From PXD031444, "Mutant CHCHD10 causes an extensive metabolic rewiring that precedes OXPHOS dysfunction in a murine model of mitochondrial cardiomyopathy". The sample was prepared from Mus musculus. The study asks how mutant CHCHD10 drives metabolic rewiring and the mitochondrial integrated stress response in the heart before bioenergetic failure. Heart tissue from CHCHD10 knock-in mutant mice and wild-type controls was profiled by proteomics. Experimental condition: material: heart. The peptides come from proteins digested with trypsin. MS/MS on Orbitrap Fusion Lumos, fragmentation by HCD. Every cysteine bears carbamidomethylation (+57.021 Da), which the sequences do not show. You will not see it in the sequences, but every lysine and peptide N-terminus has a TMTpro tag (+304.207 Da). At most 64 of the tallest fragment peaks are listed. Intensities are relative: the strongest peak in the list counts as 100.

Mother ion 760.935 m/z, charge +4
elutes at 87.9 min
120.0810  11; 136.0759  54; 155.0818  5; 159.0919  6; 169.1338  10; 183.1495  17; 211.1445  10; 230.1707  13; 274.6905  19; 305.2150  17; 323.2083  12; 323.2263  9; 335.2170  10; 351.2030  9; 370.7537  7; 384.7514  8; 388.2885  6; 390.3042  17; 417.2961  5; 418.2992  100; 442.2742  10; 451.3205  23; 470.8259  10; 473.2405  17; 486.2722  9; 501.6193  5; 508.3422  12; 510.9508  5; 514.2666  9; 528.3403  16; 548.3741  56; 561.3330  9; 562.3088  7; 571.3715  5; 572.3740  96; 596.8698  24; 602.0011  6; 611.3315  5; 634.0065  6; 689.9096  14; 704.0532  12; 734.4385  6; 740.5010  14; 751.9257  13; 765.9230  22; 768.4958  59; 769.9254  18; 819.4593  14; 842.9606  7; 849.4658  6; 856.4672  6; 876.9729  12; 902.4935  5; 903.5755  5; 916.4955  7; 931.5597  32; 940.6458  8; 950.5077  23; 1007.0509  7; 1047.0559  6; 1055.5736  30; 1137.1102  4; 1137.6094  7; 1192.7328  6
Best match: LPGPVYPIFDVCWHDKGK [0.90]
PTMs: only the fixed ones
Molecular formula: C125[13C]21H221N27[15N]6O34S
Theoretical neutral mass: 3039.6826 Da
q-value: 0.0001
Neutral mass: 3039.711 Da
Residues the ladder does not order: P2-G3, P4-V5
Annotated peaks:
120.0810	imm F
136.0759	imm Y
155.0818	int PG
159.0919	imm W
183.1495	int PI-CO
211.1445	int PI
305.2150	tag ion
351.2030	int PGPV
390.3042	a1+
418.2992	b1+
451.3205	y1+
470.8259	y3++
473.2405	int PIFD
508.3422	y2+
514.2666	int PGPVY
528.3403	y4++
572.3740	b3+
596.8698	y5++
634.0065	y10+++
689.9096	y6++
704.0532	y12+++
740.5010	a5+
768.4958	b5+
769.9254	y7++
819.4593	y8++
876.9729	y9++
931.5597	b6+
940.6458	y3+
950.5077	y10++
1007.0509	y11++
1047.0559	y12-NH3++
1055.5736	y12++
1137.1102	y13++
1137.6094	y13++ isotope
1192.7328	y5+